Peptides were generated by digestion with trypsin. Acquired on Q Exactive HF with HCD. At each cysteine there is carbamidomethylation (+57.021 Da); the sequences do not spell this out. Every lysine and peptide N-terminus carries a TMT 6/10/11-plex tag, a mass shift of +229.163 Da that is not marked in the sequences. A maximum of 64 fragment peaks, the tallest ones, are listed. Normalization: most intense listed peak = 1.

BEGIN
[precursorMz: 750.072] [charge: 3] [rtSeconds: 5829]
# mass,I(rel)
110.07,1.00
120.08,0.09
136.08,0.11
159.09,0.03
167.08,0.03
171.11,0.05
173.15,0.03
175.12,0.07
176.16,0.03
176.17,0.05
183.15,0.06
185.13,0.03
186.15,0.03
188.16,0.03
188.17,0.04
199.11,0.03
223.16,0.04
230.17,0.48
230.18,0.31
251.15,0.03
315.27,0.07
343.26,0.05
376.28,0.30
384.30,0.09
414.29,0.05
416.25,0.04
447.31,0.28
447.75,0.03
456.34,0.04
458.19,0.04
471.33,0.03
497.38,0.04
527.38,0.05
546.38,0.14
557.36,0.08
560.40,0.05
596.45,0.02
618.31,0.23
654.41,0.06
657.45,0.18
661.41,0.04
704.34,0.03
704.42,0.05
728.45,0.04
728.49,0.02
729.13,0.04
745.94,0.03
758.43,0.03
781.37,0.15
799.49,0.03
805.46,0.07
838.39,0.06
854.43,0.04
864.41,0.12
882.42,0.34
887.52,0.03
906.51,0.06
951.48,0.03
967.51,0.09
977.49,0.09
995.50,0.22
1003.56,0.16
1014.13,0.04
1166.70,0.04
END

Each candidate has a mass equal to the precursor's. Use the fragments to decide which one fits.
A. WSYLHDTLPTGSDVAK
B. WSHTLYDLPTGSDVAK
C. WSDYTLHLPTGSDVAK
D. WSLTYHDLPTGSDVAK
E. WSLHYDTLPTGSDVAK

C - WSDYTLHLPTGSDVAK. Matched b and y ions: 8 for A, 8 for B, 12 for C, 8 for D and 8 for E.

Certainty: near certain, 99%
Peaks accounted for: {"imm(H)": 110.07, "imm(Y)": 136.08, "imm(W)": 159.09, "internal VA": 171.11, "internal PT": 199.11, "internal LH-CO": 223.16, "cleaved tag": 230.17, "internal LH": 251.15, "y1": 376.28, "b1": 416.25, "y2": 447.31, "internal PTGSD": 458.19, "y3": 546.38, "b3": 618.31, "y4": 661.41, "b4": 781.37, "y6": 805.46, "a5": 854.43, "b5-H2O": 864.41, "b5": 882.42, "y7": 906.51, "a6": 967.51, "b6-H2O": 977.49, "b6": 995.50, "y8": 1003.56}